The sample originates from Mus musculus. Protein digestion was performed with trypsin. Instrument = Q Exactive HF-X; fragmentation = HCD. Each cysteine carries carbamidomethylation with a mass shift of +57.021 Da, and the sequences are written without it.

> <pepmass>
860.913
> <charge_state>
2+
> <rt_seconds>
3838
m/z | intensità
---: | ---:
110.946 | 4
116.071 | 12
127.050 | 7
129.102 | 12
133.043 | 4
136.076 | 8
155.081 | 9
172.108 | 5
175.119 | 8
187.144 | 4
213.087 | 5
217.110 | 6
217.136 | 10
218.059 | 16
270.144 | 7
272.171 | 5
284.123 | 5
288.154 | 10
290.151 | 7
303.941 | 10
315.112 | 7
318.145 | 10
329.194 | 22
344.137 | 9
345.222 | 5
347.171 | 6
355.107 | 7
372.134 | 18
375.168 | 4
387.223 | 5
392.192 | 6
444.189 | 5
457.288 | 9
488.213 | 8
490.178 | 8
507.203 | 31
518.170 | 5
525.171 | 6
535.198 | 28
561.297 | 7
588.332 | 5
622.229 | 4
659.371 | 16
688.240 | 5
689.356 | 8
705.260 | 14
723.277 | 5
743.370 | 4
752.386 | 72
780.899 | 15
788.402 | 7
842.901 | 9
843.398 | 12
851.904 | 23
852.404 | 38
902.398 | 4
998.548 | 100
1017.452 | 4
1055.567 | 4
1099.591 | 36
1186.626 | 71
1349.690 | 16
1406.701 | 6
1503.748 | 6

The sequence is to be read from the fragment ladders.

Precursor (2+) at m/z 860.913: neutral mass 1719.811 Da.

With water plus a proton (19.018) as the starting point, the y ladder from the C-terminus reads:
y1 175.119: +156.101 = R
y2 272.171: +97.052 = P
y3 329.194: +57.023 = G
y4 457.288: +128.094 = K
y5 588.332: +131.044 = M
y6 659.371: +71.039 = A
y7 788.402: +129.031 = E
y9 998.548: +210.146 = a gap consistent with L/I + P
y10 1099.591: +101.043 = T
y11 1186.626: +87.035 = S
y12 1349.690: +163.064 = Y
y13 1406.701: +57.011 = G
y14 1503.748: +97.047 = P
From the last y ion up to MH+: 217.07 = a gap consistent with C(+57.02) + G

Starting from a proton (1.007), the b series reads from the N-terminus:
b2 218.059: +217.052 = a gap consistent with C(+57.02) + G
b3 315.112: +97.053 = P
b4 372.134: +57.022 = G
b5 535.198: +163.064 = Y
b6 622.229: +87.031 = S
b7 723.277: +101.048 = T

Reading, N- to C-terminus: [gap 217.052]PGYST[gap 210.146]EAMKGPR (unresolved stretches are given as masses).

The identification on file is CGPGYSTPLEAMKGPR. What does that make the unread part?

Gap 217.052 -> C(cam)G (217.052)
Gap 210.146 -> PL (210.137)
The whole peptide comes to 1719.807 Da, against 1719.811 measured.

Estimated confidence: firm
Assigned peaks: a1 (133.043); Imm-Y (136.076); int(GP) (155.081); y1 (175.119); b2 (218.059); y2 (272.171); b3 (315.112); int(PGY) (318.145); y3 (329.194); a4 (344.137); b4 (372.134); int(GPGY) (375.168); y4 (457.288); a5 (507.203); b5 (535.198); y5 (588.332); b6 (622.229); y6 (659.371); b7-H2O (705.260); b7 (723.277); y14++ (752.386); y15++ (780.899); y7 (788.402); precursor-H2O++ (851.904); precursor-NH3++ (852.404); y9 (998.548); y10 (1099.591); y11 (1186.626); y12 (1349.690); y13 (1406.701); y14 (1503.748)